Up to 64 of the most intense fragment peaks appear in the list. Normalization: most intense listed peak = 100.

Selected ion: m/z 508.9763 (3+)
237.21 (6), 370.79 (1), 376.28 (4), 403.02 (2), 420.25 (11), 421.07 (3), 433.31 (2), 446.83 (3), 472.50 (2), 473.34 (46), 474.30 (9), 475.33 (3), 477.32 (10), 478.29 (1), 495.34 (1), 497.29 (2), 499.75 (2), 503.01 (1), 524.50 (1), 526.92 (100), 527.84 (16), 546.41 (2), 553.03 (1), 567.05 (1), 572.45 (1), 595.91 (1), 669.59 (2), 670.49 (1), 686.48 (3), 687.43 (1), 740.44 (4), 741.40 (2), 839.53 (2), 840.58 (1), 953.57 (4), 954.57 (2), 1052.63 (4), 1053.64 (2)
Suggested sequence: (+229.16)-GPQIDVNVPK(+229.16) 99%
Molecular formula: C63[13C]8H119N15[15N]2O19
Theoretical neutral mass: 1523.9077 Da
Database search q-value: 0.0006
Observed mass: 1523.907 Da
Annotation:
376.28 y(1)
473.34 y(2)
237.21 y(2)++
686.48 y(4)
740.44 b(5)
839.53 b(6)
420.25 b(6)++
953.57 b(7)
477.32 b(7)++
1052.63 b(8)
526.92 b(8)++
474.30 y(2) isotope
687.43 y(4) isotope
741.40 b(5) isotope
840.58 b(6) isotope
954.57 b(7) isotope
1053.64 b(8) isotope

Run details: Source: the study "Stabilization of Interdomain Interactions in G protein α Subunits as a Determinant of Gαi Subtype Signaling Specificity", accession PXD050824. Source species: Homo sapiens. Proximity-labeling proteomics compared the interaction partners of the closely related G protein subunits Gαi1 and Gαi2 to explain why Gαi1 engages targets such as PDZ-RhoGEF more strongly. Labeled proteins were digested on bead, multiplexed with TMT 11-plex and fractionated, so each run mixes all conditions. The peptides result from digestion with trypsin. MS2 spectra: CID, acquired on Orbitrap Fusion. MS2 resolution: low (0.5 m/z tolerance).